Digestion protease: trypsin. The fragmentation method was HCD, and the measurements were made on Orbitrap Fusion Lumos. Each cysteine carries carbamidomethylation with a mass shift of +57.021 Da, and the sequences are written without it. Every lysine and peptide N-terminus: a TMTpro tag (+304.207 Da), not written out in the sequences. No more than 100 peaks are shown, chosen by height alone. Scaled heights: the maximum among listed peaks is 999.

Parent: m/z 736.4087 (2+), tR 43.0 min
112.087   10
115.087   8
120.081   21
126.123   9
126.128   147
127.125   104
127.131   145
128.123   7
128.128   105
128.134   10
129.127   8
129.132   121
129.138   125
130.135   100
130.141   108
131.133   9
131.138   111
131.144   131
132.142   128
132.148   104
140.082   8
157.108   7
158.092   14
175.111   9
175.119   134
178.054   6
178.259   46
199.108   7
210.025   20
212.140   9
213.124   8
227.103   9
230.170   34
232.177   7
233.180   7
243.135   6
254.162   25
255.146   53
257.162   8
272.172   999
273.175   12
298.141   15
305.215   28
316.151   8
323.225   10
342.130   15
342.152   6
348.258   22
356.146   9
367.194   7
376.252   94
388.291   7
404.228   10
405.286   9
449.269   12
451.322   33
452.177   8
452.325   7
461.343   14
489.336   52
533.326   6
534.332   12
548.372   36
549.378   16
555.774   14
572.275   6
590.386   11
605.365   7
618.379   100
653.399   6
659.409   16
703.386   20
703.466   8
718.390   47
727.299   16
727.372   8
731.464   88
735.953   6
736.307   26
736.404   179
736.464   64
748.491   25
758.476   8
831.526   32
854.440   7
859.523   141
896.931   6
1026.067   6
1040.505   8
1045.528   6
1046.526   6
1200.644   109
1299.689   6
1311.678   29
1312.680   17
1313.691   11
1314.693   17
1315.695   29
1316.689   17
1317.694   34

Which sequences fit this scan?
AIELQPEDPR (prob. 99%)

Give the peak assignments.
immonium R-17 = 112.087 | tag reporter = 126.123 | tag reporter = 126.128 | tag reporter = 127.125 | tag reporter = 127.131 | tag reporter = 128.123 | tag reporter = 128.128 | tag reporter = 128.134 | tag reporter = 129.127 | tag reporter = 129.132 | tag reporter = 129.138 | tag reporter = 130.135 | tag reporter = 130.141 | tag reporter = 131.133 | tag reporter = 131.138 | tag reporter = 131.144 | tag reporter = 132.142 | tag reporter = 132.148 | y1-18 = 157.108 | y1-17 = 158.092 | y1 = 175.119 | int. PE-28 = 199.108 | int. PE = 227.103 | int. IE = 243.135 | y2-18 = 254.162 | y2-17 = 255.146 | y2 = 272.172 | y2 13C = 273.175 | intact tag = 305.215 | int. PED = 342.130 | a1 = 348.258 | b1 = 376.252 | a2 = 461.343 | b2 = 489.336 | a3 = 590.386 | b3 = 618.379 | a4 = 703.466 | b4 = 731.464 | p^2 = 736.404 | a5 = 831.526 | y7 = 854.440 | b5 = 859.523 | b8 = 1200.644

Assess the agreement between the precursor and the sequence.
The calculated m/z equals 736.4074; accordingly, the error equals +1.7 ppm.

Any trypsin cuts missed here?
None were missed.